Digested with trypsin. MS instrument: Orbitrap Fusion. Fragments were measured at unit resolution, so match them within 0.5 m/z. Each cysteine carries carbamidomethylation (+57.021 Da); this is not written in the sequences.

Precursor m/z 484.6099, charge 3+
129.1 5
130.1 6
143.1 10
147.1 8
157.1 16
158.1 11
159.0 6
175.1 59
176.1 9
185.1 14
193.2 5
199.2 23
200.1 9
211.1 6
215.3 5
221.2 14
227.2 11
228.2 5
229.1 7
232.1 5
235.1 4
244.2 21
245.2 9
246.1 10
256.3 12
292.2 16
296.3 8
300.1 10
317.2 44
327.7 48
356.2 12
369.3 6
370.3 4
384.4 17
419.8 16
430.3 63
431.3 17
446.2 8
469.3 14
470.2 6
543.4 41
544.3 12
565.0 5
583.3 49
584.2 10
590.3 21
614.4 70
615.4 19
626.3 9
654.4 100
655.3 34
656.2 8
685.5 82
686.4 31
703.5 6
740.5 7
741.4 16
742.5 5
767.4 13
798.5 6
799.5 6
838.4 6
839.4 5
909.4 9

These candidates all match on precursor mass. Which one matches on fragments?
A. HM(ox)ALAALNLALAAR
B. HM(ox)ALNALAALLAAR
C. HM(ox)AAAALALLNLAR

B = HM(ox)ALNALAALLAAR.

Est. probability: 0.99
Peak assignments: 143.1 (b2++) | 157.1 (y1-H2O) | 175.1 (y1) | 229.1 (y2-NH3) | 235.1 (b4++) | 246.1 (y2) | 292.2 (b5++) | 300.1 (y3-NH3) | 317.2 (y3) | 327.7 (b6++) | 356.2 (b3) | 384.4 (b7++) | 419.8 (b8++) | 430.3 (y4) | 431.3 (y4 isotope) | 469.3 (b4) | 470.2 (b4 isotope) | 543.4 (y5) | 544.3 (y5 isotope) | 583.3 (b5) | 584.2 (b5 isotope) | 614.4 (y6) | 615.4 (y6 isotope) | 626.3 (a6) | 654.4 (b6) | 655.3 (b6 isotope) | 685.5 (y7) | 686.4 (y7 isotope) | 767.4 (b7) | 798.5 (y8) | 838.4 (b8) | 909.4 (b9)